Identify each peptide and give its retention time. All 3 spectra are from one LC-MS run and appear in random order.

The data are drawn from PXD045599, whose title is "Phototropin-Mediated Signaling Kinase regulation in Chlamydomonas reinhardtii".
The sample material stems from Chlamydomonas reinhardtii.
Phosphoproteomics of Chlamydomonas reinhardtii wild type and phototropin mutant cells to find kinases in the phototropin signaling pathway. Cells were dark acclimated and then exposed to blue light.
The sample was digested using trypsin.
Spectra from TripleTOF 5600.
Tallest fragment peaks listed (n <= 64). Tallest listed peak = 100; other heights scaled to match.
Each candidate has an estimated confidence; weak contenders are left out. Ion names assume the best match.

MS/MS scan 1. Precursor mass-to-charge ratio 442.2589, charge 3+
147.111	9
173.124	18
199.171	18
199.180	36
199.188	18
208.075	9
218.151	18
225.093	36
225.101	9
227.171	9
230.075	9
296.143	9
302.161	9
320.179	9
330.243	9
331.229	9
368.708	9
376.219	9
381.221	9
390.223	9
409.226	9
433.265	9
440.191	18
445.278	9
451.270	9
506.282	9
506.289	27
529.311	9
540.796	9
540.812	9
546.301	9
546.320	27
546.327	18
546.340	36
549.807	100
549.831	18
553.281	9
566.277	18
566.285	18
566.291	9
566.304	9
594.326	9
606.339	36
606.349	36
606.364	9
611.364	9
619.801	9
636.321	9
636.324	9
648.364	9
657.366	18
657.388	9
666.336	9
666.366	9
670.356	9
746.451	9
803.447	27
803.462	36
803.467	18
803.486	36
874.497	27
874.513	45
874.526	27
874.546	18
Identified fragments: 147.111 y_1 +K; 218.151 y_2 +A; 331.229 y_3 +L; 445.278 y_4 +N; 546.327 y_5 +T; 746.451 y_7 +SL; 803.462 y_8 +G; 874.497 y_9 +A; 506.282 y_10++ +H; 549.807 y_11++ +S; 606.339 y_12++ +I; 227.171 b_2 +LI; 451.270 b_4 +SH; 666.366 b_7 +AGS; 390.223 b_8++ +L; 540.796 y_11-H2O++; 381.221 b_8-H2O++; 199.180 a_2
Proposed peptide: LISHAGSLTNLAK
Conf.: 99%
Recorded at 52.5 min

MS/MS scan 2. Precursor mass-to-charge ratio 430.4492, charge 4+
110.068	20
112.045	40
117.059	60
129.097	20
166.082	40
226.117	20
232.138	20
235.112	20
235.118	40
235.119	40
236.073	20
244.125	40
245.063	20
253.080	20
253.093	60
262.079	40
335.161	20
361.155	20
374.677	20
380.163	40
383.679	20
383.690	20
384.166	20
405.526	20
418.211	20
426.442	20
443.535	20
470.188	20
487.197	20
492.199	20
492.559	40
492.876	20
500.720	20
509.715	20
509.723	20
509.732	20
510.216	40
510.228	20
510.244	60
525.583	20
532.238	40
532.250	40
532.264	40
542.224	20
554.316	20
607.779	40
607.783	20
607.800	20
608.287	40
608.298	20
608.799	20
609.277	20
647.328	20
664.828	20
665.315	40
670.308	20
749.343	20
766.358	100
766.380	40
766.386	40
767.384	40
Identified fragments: 232.138 y_2 +GR; 418.211 y_4 +GE; 532.250 y_6 +GG; 335.161 y_7++ +H; 766.358 y_8 +P; 383.679 y_8++; 509.723 y_10++ +DH; 607.783 y_12++ +PV; 405.526 y_12+++; 443.535 y_13+++ +N; 492.559 y_14+++ +M[Oxidation]; 525.583 y_15+++ +V; 244.125 b_3 +GSV; 749.343 y_8-NH3; 374.677 y_8-H2O++; 500.720 y_10-H2O++; 226.117 b_3-H2O; 487.197 b_5-H2O; 361.155 int VM[Oxidation]N; 510.228 y_10++ isotope
Proposed peptide: GSVM[Oxidation]NPVDHPHGGGEGR
Conf.: 99%
Recorded at 35.2 min

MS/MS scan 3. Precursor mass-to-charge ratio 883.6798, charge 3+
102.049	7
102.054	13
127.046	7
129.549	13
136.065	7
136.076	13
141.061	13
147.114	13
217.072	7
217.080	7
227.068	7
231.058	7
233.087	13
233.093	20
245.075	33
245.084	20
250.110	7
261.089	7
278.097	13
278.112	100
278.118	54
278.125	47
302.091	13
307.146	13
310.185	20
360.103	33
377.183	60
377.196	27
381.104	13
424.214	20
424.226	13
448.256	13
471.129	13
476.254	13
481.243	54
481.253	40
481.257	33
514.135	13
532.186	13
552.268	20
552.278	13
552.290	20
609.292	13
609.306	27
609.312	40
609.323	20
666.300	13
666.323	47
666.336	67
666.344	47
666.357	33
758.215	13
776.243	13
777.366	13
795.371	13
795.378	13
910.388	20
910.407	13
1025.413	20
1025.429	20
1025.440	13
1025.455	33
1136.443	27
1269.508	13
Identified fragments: 147.114 y_1 +K; 424.214 y_4 +GGY; 481.243 y_5 +G; 552.278 y_6 +A; 609.306 y_7 +G; 666.323 y_8 +G; 795.371 y_9 +E; 910.388 y_10 +D; 1025.413 y_11 +D; 1269.508 y_13 +DE; 278.112 b_2 +YN; 377.183 b_3 +V; 476.254 b_4 +V; 1136.443 b_10; 777.366 y_9-H2O; 261.089 b_2-NH3; 448.256 a_4; 360.103 int DDE; 102.054 E immonium; 136.076 Y immonium
Proposed peptide: YNVVDEGDDEDEDEDDEGGAGGGYK
Conf.: 99%
Recorded at 51.9 min